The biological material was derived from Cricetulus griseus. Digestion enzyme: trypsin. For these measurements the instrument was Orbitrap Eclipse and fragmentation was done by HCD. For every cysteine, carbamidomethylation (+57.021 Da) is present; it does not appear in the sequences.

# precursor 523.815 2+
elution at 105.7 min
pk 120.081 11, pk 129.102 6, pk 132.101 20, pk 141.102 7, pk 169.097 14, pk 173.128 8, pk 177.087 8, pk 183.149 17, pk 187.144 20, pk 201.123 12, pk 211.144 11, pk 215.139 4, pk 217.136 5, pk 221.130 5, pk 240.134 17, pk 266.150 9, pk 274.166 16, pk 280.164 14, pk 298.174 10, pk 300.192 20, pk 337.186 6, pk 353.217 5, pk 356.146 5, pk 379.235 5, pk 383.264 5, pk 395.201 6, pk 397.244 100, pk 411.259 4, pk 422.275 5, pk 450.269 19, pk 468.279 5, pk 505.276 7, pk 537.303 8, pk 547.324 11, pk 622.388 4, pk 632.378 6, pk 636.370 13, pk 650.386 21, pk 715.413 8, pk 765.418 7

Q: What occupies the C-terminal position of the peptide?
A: L/I, that is, leucine or isoleucine.

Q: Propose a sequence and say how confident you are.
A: {"LSPLPAAPPAL": "very strong"}

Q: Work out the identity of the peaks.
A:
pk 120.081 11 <unknown>, pk 129.102 6 <unknown>, pk 132.101 20 <y1>, pk 141.102 7 <PA-CO internal>, pk 169.097 14 <PA internal>, pk 173.128 8 <a2>, pk 177.087 8 <unknown>, pk 183.149 17 <PL-CO internal>, pk 187.144 20 <unknown>, pk 201.123 12 <b2>, pk 211.144 11 <PL internal>, pk 215.139 4 <unknown>, pk 217.136 5 <unknown>, pk 221.130 5 <unknown>, pk 240.134 17 <PAA internal>, pk 266.150 9 <APP internal>, pk 274.166 16 <unknown>, pk 280.164 14 <b3-H2O>, pk 298.174 10 <b3>, pk 300.192 20 <y3>, pk 337.186 6 <PAAP internal>, pk 353.217 5 <LPAA internal>, pk 356.146 5 <unknown>, pk 379.235 5 <y4-H2O>, pk 383.264 5 <a4>, pk 395.201 6 <unknown>, pk 397.244 100 <y4>, pk 411.259 4 <b4>, pk 422.275 5 <unknown>, pk 450.269 19 <PLPAA internal>, pk 468.279 5 <y5>, pk 505.276 7 <PAAPPA internal>, pk 537.303 8 <unknown>, pk 547.324 11 <PLPAAP internal>, pk 622.388 4 <a7>, pk 632.378 6 <b7-H2O>, pk 636.370 13 <y7>, pk 650.386 21 <b7>, pk 715.413 8 <unknown>, pk 765.418 7 <unknown>

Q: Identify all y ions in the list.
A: y1, y3, y4, y5 and y7.

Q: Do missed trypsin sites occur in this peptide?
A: No missed cleavages.